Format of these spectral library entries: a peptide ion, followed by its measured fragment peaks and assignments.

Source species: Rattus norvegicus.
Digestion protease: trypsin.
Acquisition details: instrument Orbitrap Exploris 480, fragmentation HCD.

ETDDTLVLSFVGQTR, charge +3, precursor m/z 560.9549
110.072 = 7
120.081 = 100 (F immonium)
129.103 = 8
130.086 = 6
136.076 = 43
143.118 = 5
147.113 = 11
157.134 = 19
171.113 = 6
171.150 = 7
173.074 = 6
175.120 = 11 (y1)
183.113 = 5 (internal LS-18)
183.149 = 7
185.092 = 5
185.129 = 10
185.165 = 9 (internal LV-28)
187.144 = 5
201.123 = 7 (internal LS)
207.112 = 14 (internal SF-28)
213.160 = 10 (internal LV)
219.149 = 6
221.077 = 17
223.073 = 12
235.108 = 7 (internal SF)
249.073 = 6
276.167 = 5 (y2)
332.110 = 5 (internal TDD)
346.662 = 15
404.228 = 6 (y3)
461.246 = 67 (y4)
480.248 = 9
482.183 = 19
509.221 = 9
526.177 = 12
544.181 = 12
565.762 = 8
594.335 = 7
595.259 = 11
639.258 = 10
650.353 = 10
657.269 = 13 (b6-18)
675.282 = 15 (b6)
692.323 = 20
702.337 = 6
707.385 = 29 (y6)
724.375 = 7
756.344 = 9 (b7-18)
763.436 = 8
774.348 = 14 (b7)
794.415 = 51 (y7)
822.420 = 14
869.438 = 13
870.446 = 16
871.446 = 23
872.464 = 7
902.461 = 6
907.498 = 18 (y8)
935.508 = 9
936.507 = 9
1017.432 = 20
1020.434 = 22
1130.519 = 9
1300.608 = 5
Certainty: almost certain

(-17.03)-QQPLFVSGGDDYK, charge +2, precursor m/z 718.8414
110.071 = 22
120.081 = 67 (F immonium)
129.066 = 9
129.102 = 15 (y1-18)
136.076 = 17 (Y immonium)
147.113 = 24 (y1)
175.119 = 25
183.149 = 56 (internal PL-28)
185.130 = 9
185.165 = 37
201.124 = 18
211.144 = 34 (internal PL)
212.104 = 10 (a2)
213.160 = 23
217.133 = 25
219.149 = 11
221.128 = 10
240.098 = 14 (b2)
243.134 = 12
245.128 = 13
268.166 = 9
310.176 = 22 (y2)
330.218 = 9
337.150 = 53 (b3)
358.213 = 28 (internal PLF)
359.171 = 14
391.234 = 39
422.239 = 28 (a4)
450.235 = 63 (b4)
451.244 = 12
488.717 = 15
491.219 = 15
585.320 = 14
597.305 = 17 (b5)
599.293 = 20 (y11^2+)
606.240 = 15
616.377 = 16
654.271 = 22 (y6)
694.390 = 10
705.314 = 28
710.390 = 9
715.452 = 13
741.304 = 100 (y7)
804.383 = 20
840.373 = 82 (y8)
844.494 = 9
885.503 = 13
931.531 = 12
951.454 = 34
971.514 = 9
976.427 = 23
987.443 = 73 (y9)
988.529 = 44
989.551 = 23
1039.495 = 13
1059.583 = 34
1064.540 = 12
1089.508 = 20
1100.527 = 14 (y10)
1127.640 = 10
1170.609 = 10
1187.638 = 12
1197.579 = 14 (y11)
1225.584 = 14
Certainty: almost certain